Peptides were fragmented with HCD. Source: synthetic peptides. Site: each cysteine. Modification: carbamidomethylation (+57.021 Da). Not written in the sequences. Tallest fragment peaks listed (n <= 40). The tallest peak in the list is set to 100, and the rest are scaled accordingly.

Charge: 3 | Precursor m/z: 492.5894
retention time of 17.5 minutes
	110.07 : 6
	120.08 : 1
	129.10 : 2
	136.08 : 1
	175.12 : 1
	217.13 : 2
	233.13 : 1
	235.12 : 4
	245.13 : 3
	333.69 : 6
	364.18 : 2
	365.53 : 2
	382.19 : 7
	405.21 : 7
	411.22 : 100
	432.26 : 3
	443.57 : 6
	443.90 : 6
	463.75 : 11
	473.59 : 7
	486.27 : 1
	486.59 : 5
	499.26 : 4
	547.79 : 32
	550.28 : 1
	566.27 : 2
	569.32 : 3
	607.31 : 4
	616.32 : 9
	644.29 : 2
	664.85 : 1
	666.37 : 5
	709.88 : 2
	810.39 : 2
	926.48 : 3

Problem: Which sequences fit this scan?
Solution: FPHPAPYPHKER (prob. 99%)

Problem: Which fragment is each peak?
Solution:
H immonium 110.07
F immonium 120.08
Y immonium 136.08
y1 175.12
a2 217.13
int PH 235.12
b2 245.13
y5++ 333.69
b3-H2O 364.18
y9+++ 365.53
b3 382.19
y10+++ 411.22
y3 432.26
y11+++ 443.57
y11+++ isotope 443.90
y7++ 463.75
parent-H2O+++ 486.59
y8++ 499.26
y9++ 547.79
b5 550.28
y4 569.32
y10-H2O++ 607.31
y10++ 616.32
y11++ 664.85
y5 666.37
b7 810.39
y7 926.48